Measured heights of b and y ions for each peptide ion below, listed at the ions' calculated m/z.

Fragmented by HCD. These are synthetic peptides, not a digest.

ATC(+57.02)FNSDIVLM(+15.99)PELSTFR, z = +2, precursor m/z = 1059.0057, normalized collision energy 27
333.123	62	b3
510.267	103	y4
594.234	58	b5
623.351	64	y5
681.266	37	b6
796.293	82	b7
849.446	999	y7
909.377	71	b8
996.482	322	y8
1008.445	90	b9
1109.566	436	y9
1121.530	52	b10
1208.634	467	y10
1268.565	46	b11
1321.718	148	y11
1436.745	113	y12
1523.777	142	y13
1637.820	107	y14
1784.889	73	y15

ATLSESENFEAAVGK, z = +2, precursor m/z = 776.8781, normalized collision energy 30
147.113	119	y1
173.092	302	b2
204.134	775	y2
286.176	36	b3
303.203	303	y3
373.208	143	b4
374.240	290	y4
445.277	313	y5
502.251	33	b5
574.320	249	y6
634.294	35	y12^2
690.836	56	y13^2
721.388	208	y7
835.431	319	y8
964.473	303	y9
979.437	29	b9
1051.505	999	y10
1179.516	23	b11
1180.548	420	y11
1250.554	71	b12
1267.580	786	y12
1380.664	127	y13

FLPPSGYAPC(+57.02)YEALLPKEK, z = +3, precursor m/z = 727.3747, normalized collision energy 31
147.113	94	y1
251.155	17	y4^2
261.160	159	b2
276.155	82	y2
307.697	32	y5^2
358.213	13	b3
364.239	14	y6^2
399.758	67	y7^2
404.250	62	y3
455.265	42	b4
464.279	27	y8^2
501.303	999	y4
545.811	38	y9^2
614.387	303	y5
674.352	161	y11^2
709.871	33	y12^2
791.403	13	y13^2
798.508	358	y7
819.913	18	y14^2
833.419	59	b8
863.429	31	y15^2
911.956	137	y16^2
927.551	204	y8
960.482	419	y17^2
1090.614	97	y9
1250.645	20	y10
1347.698	96	y11
1418.735	24	y12

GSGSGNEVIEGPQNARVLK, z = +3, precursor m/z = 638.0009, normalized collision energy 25
145.061	291	b2
147.113	106	y1
202.082	65	b3
260.197	48	y2
289.114	118	b4
463.283	94	y8^2
491.793	333	y9^2
556.315	221	y10^2
612.857	646	y11^2
662.391	651	y12^2
726.912	499	y13^2
783.934	350	y14^2
801.374	55	b9
812.444	999	y15^2
855.960	404	y16^2
884.471	940	y17^2
982.579	68	y9